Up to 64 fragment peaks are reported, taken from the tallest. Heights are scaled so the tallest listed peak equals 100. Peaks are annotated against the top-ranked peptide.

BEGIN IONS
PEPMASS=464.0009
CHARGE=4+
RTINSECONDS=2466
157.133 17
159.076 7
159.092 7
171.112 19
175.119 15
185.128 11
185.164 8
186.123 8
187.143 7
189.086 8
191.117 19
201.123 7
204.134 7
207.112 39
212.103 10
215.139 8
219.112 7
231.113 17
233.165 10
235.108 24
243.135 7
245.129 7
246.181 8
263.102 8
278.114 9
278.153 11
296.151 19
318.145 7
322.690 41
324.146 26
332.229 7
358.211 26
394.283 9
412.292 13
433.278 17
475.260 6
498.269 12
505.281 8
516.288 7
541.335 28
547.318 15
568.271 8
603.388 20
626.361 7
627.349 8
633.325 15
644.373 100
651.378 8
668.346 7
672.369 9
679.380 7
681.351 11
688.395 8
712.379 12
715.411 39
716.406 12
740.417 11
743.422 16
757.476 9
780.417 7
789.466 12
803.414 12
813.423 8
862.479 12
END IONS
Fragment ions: 332.229 y3; 433.278 y4; 547.318 y5; 644.373 y6; 322.690 y6^2+; 715.411 y7; 358.211 y7^2+; 862.479 y8; 475.260 y9^2+; 171.112 b2; 412.292 b4; 541.335 b5; 688.395 b6; 626.361 y6-18; 627.349 y6-17; 394.283 b4-18; 159.076 internal TG; 186.123 internal GK; 189.086 internal TS; 191.117 internal FA-28; 207.112 internal SF-28; 212.103 internal PN; 215.139 internal LE-28; 219.112 internal FA; 235.108 internal SF; 243.135 internal LE; 263.102 internal FD; 498.269 internal PNTGK
Likeliest peptide: GLKLEFDTSFAPNTGKK
P(correct): 99%
PTMs: none
Chemical formula: C84H133N21O26
Theoretical neutral mass: 1851.9731 Da

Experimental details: The proteins had been digested by trypsin. The measurements were made on Orbitrap Fusion Lumos.